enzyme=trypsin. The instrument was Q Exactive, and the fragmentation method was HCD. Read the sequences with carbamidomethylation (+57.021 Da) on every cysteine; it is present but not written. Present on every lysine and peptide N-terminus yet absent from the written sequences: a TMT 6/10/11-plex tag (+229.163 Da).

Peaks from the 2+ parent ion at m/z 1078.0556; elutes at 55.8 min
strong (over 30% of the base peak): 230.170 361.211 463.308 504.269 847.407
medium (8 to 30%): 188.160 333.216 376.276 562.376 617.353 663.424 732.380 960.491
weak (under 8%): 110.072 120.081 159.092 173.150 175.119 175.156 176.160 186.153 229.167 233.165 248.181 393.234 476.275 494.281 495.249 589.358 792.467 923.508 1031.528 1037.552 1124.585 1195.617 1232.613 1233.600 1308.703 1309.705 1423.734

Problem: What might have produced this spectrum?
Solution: ME[+14.0157]IDDLASNMETVSK (90%)

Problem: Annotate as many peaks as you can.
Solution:
y1 376.276
y2 463.308
y3 562.376
y4 663.424
y5 792.467
y6 923.508
y7 1037.552
y8 1124.585
y9 1195.617
y10 1308.703
y11 1423.734
b1 361.211
b2 504.269
b3 617.353
b4 732.380
b5 847.407
b6 960.491
b7 1031.528
b9 1232.613
a1 333.216
a2 476.275
a3 589.358
cleaved tag 230.170
y10 M+1 1309.705